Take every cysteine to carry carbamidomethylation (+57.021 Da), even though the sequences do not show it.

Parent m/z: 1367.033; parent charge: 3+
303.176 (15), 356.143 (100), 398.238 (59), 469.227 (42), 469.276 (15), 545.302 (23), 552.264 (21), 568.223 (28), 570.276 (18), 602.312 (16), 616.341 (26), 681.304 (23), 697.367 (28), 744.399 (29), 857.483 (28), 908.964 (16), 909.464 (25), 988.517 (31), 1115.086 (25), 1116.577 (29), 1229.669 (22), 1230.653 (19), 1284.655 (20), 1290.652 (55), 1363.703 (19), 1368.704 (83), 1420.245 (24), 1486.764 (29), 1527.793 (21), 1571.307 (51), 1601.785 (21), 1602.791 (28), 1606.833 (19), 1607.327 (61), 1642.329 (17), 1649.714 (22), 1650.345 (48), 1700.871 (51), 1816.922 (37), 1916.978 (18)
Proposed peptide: ETPEELTSASSQLQELQAQLVSKDQEIQMLQAELGAR - 90%
PTMs: none | Formula: C172H288N48O65S | Order taken from the database: E1-L6, S11-Q12, Q14-V21, S22-K23, Q25-E26, E33-L34, G35-R37
Identified fragments:
internal PEE	356.143
y29²⁺ iso1	1607.327
y31²⁺	1700.871
y28²⁺	1571.307
y30²⁺	1650.345
internal PEEL	469.227
y16	1816.922
y9	988.517
y10	1116.577
y13	1486.764
y7	744.399
y8	857.483
b5-H2O	568.223
y14 iso1	1602.791
y6	616.341
y16²⁺ iso1	909.464
y25²⁺	1420.245
y5	545.302
b6-H2O	681.304
y11	1229.669
y27²⁺	1527.793
y14	1601.785
y29²⁺	1606.833
y24²⁺	1363.703
internal PEELT	570.276
y16²⁺	908.964
y3	303.176

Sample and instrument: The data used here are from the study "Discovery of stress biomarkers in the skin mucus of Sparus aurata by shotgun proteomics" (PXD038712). Derived from Sparus aurata. Recorded for this sample: material: skin mucus; treatment: hypoxia. The proteins had been digested by trypsin. Source instrument: Q Exactive.